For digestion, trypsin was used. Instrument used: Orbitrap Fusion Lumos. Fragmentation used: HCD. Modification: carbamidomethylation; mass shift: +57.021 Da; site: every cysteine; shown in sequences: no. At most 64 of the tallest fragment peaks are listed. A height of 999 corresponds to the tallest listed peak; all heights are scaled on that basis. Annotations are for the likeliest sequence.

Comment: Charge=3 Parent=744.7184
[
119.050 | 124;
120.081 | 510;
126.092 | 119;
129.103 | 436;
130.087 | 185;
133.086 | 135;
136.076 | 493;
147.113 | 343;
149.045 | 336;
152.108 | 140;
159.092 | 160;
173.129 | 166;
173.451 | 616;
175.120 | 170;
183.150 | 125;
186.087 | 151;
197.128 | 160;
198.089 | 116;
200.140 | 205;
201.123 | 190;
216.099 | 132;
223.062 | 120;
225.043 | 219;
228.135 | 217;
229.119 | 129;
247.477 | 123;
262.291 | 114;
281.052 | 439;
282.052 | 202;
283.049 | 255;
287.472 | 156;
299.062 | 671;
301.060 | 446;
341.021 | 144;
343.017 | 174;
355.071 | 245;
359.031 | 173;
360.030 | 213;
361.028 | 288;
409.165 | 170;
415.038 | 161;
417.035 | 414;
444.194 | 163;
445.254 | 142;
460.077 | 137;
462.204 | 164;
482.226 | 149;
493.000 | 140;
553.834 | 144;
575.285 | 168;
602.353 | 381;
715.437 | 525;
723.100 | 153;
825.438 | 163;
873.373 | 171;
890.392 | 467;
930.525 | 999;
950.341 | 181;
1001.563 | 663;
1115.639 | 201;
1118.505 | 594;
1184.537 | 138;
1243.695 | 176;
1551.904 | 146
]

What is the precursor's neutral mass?
By the relation M = (m/z − 1.00728) × 3, M is 2231.133 Da.

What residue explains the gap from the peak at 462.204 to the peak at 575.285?
The match is leucine or isoleucine (L/I): gap 113.081, residue mass 113.084.

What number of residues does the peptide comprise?
20 residues.

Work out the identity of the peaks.
147.113 [y1 +K] | 602.353 [y5] | 715.437 [y6 +I] | 930.525 [y8 +SQ] | 1001.563 [y9 +A] | 1243.695 [y11 +EL] | 462.204 [b4] | 575.285 [b5 +L] | 890.392 [b8 +EEG] | 1118.505 [b10 +VE] | 129.103 [y1-H2O] | 130.087 [y1-NH3] | 198.089 [b2-CH4SO] | 444.194 [b4-H2O] | 873.373 [b8-NH3]

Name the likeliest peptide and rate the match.
1. M[Oxidation]NTVLEEGVELASQINDLLK - 99%

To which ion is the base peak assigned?
m/z 930.525 is labelled y8, which refers to the last 8 residues (SQINDLLK), charge 1+.

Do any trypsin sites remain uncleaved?
No missed sites.

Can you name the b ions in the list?
b4, b5, b8 and b10.

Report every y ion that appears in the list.
y1, y5, y6, y8, y9 and y11.